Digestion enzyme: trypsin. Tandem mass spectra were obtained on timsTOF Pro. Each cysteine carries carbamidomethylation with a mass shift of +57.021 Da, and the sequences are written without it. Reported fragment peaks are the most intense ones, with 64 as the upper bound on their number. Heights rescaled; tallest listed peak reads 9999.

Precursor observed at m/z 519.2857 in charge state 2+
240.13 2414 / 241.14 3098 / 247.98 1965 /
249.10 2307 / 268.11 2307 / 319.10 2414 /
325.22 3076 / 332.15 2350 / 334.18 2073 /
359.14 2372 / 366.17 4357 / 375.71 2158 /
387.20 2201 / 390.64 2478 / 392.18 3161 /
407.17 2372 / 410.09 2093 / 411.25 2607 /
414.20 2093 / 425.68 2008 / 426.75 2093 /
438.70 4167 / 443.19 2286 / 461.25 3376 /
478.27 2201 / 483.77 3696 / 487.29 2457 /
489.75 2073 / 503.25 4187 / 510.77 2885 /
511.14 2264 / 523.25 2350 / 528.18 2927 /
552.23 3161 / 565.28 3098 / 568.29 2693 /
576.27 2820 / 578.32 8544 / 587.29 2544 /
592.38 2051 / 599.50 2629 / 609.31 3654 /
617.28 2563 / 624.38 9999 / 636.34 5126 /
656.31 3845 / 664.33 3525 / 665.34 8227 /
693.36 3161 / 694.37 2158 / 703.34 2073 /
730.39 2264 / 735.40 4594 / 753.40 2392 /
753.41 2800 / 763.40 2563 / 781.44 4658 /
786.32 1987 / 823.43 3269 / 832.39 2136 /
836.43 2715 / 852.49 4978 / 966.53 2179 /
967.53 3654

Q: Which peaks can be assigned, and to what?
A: {"624.38": "y5", "753.41": "y6", "852.49": "y7", "426.75": "y7++", "966.53": "y8", "483.77": "y8++", "414.20": "b4", "664.33": "b6", "763.40": "b7", "735.40": "y6-H2O", "636.34": "a6", "510.77": "precursor-NH3++", "366.17": "internal VEH", "478.27": "internal HLVQ"}

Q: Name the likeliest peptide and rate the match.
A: ANVEHLVQK
Confidence: 99%

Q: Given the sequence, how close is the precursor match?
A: Calculated m/z: 519.2905; error: -9.3 ppm.

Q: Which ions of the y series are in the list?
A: y5, y6, y7 and y8.

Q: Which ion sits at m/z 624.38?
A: Peak m/z 624.38 -> y5: the last 5 residues (HLVQK), charge 1+.

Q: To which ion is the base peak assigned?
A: Identity of m/z 624.38: y5 - the last 5 residues (HLVQK), charge 1+.